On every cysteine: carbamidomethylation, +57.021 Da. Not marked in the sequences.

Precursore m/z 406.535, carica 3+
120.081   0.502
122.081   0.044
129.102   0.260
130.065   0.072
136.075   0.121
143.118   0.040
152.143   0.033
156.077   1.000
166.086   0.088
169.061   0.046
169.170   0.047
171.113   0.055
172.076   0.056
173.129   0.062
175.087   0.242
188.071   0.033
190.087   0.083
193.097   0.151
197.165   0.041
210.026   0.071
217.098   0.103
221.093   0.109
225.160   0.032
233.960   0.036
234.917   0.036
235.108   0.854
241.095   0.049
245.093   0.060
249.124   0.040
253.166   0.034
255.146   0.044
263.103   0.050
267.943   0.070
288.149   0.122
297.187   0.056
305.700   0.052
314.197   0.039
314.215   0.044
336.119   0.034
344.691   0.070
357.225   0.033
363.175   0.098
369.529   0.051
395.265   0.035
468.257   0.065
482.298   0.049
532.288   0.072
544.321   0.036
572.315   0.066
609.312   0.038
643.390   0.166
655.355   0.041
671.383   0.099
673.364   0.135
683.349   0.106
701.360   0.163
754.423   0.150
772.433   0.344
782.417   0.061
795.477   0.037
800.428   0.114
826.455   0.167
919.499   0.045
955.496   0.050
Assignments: 156.08 is y1, 255.15 is y2, 826.46 is y7, 955.50 is y8, 263.10 is b2, 609.31 is y5-NH3, 245.09 is b2-H2O, 235.11 is a2, 357.23 is int. SIR, 120.08 is F immonium
Proposed sequence: DFESIRQSVH
Estimated confidence: leaning, 80%
Could also be: none in contention
Measured neutral mass: 1216.583 Da

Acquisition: Sample: Caenorhabditis elegans. The sample: strain: syp-4::ha(ie29); gfp::cosa-1(meIs8); genotype: HA-tagged SYP-4, GFP-tagged COSA-1; material: meiotic nuclei from germline; time: young adult (48 hours after L1); medium: peptone-enriched nematode growth medium with E. coli OP50; treatment: bait: anti-HA antibody (SYP-4::HA); extract: anti-HA immunoprecipitation, in-gel digestion. Protein cleavage by chymotrypsin.